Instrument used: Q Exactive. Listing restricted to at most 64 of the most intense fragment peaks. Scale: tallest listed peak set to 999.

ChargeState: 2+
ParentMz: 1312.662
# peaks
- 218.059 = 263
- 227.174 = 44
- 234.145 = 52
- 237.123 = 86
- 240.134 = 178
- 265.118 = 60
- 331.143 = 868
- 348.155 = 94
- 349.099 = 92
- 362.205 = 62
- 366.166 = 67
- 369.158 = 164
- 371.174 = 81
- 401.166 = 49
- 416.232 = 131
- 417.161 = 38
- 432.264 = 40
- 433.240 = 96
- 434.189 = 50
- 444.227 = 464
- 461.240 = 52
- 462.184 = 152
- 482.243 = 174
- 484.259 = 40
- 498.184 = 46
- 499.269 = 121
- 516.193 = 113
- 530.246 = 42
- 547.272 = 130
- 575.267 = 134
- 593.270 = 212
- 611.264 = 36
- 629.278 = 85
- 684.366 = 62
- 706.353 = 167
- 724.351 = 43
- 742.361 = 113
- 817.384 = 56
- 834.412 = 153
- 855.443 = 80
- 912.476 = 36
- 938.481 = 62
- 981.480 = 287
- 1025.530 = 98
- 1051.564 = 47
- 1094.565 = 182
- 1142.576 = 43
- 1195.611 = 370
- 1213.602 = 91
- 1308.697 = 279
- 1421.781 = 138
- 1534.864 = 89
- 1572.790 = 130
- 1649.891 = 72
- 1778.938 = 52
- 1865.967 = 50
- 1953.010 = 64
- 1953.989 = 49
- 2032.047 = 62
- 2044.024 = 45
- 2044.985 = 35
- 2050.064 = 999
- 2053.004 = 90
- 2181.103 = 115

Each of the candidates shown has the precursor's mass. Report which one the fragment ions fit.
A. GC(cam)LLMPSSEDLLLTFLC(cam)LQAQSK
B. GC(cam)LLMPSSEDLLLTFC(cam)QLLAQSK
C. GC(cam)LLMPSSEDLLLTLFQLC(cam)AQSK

Option C.

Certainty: 99%
Identified fragments: 218.06 [b(2)], 227.17 [internal LL], 234.15 [y(2)], 331.14 [b(3)], 362.21 [y(3)], 401.17 [internal PSSE], 416.23 [a(4)], 433.24 [y(4)], 444.23 [b(4)], 516.19 [internal PSSED], 547.27 [a(5)], 575.27 [b(5)], 593.27 [y(5)], 629.28 [internal PSSEDL], 706.35 [y(6)], 817.38 [y(7)-NH3], 834.41 [y(7)], 981.48 [y(8)], 1025.53 [y(18)^2], 1094.57 [y(9)], 1195.61 [y(10)], 1308.70 [y(11)], 1421.78 [y(12)], 1534.86 [y(13)], 1649.89 [y(14)], 1778.94 [y(15)], 1865.97 [y(16)], 1953.01 [y(17)], 1953.99 [y(17) isotope], 2032.05 [b(18)], 2050.06 [y(18)], 2181.10 [y(19)]